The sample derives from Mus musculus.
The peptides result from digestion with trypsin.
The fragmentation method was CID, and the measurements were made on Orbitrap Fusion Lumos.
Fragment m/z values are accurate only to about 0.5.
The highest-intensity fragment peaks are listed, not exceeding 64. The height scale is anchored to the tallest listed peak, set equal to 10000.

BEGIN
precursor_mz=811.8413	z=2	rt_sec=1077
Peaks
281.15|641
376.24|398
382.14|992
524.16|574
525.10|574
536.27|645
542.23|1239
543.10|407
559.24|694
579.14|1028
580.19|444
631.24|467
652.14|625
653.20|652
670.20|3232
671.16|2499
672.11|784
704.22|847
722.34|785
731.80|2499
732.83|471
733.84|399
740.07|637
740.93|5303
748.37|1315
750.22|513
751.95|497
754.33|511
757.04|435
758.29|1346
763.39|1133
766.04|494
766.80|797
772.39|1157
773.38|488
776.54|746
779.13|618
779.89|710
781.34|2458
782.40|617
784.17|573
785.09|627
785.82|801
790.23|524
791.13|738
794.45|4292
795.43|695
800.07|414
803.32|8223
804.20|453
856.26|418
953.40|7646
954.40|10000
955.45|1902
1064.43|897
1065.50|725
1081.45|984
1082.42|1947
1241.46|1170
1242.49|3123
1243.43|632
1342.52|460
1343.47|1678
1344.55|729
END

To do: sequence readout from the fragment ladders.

Precursor at m/z 811.8413 and 2+, hence neutral mass 1621.668 Da.

Reading from the C-terminal end, the y series starts at water plus a proton (19.018):
y1 376.24: +357.22 = K(+229.16)
y2 536.27: +160.03 = C(+57.02)
y4 856.26: +319.99 = perhaps C(+57.02) + C(+57.02)
y5 953.40: +97.14 = P
y6 1081.45: +128.05 = Q
y7 1241.46: +160.01 = C(+57.02)
y8 1342.52: +101.06 = T
Final y -> MH+: 280.16 = an unassigned stretch

With a proton (1.007) as the starting point, the b ladder from the N-terminus reads:
b 281.15: +280.14 = an unassigned stretch
b 382.14: +100.99 = T
b 542.23: +160.09 = C(+57.02)
b 670.20: +127.97 = Q

These singly charged ions give only part of the sequence: [280.14 Da]TC[Carbamidomethyl]QP[319.99 Da]C[Carbamidomethyl]K[TMT6plex].

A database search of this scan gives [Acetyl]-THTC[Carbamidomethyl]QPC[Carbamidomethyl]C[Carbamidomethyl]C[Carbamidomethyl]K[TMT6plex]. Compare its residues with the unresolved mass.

280.14 Da is [Acetyl]-TH, whose residues add up to 280.117.
319.99 Da is C[Carbamidomethyl]C[Carbamidomethyl], whose residues add up to 320.061.
Its calculated mass is 1621.667 Da, and the precursor gives 1621.668.

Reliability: 99%
Peak labels: 281.15 [b_2]; 376.24 [y_1]; 382.14 [b_3]; 524.16 [b_4-18]; 536.27 [y_2]; 542.23 [b_4]; 543.10 [b_4 isotope]; 652.14 [b_5-18]; 653.20 [b_5-17]; 670.20 [b_5]; 750.22 [b_6-17]; 856.26 [y_4]; 953.40 [y_5]; 1064.43 [y_6-17]; 1065.50 [y_6-17 isotope]; 1081.45 [y_6]; 1241.46 [y_7]; 1342.52 [y_8]